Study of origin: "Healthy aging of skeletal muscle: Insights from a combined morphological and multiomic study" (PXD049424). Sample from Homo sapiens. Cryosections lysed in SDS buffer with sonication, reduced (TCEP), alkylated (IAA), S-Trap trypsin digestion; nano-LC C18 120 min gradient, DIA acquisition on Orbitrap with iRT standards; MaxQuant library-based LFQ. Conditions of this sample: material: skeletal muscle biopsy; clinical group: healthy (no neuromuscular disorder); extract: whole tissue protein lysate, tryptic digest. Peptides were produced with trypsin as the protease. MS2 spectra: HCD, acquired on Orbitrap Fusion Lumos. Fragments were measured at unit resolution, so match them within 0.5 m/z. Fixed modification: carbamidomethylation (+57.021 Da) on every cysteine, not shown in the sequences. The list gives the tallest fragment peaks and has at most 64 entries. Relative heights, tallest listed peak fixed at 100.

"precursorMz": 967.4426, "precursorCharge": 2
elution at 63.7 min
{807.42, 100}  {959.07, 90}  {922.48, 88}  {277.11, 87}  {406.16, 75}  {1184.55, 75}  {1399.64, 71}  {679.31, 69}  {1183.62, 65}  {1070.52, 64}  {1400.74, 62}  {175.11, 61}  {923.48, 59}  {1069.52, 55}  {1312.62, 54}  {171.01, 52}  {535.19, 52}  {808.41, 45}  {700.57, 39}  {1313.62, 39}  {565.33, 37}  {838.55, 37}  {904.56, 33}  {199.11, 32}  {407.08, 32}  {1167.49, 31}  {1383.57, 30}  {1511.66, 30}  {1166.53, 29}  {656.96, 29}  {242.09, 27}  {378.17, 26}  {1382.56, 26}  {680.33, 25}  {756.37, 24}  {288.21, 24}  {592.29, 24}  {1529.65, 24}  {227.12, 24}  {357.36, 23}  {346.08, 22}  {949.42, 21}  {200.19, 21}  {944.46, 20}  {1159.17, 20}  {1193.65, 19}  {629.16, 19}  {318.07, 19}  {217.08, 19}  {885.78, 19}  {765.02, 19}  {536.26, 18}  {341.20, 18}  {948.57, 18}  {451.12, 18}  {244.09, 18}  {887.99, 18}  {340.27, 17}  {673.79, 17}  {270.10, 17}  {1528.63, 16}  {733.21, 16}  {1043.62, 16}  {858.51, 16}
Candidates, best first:
1. (pyro)-QFFESENFDKNNYIR [99%]
Modified residues: cyclisation to pyroglutamate on the N-terminus
Molecular formula: C88H120N22O28
Calculated mass: 1932.8642 Da
Neutral mass: 1932.871 Da
Peak labels: 175.11 is y1; 242.09 is b2-NH3; 270.10 is y2-H2O; 288.21 is y2; 378.17 is a3; 406.16 is b3; 451.12 is y3; 535.19 is b4; 536.26 is b4 isotope; 565.33 is y4; 592.29 is y9++; 656.96 is y10++; 679.31 is y5; 680.33 is y5 isotope; 700.57 is y11++; 733.21 is b6-H2O; 765.02 is y12++; 807.42 is y6; 808.41 is y6 isotope; 838.55 is y13++; 922.48 is y7; 923.48 is y7 isotope; 1069.52 is y8; 1166.53 is y9-NH3; 1183.62 is y9; 1312.62 is y10; 1313.62 is y10 isotope; 1382.56 is y11-NH3; 1399.64 is y11; 1400.74 is y11 isotope; 1528.63 is y12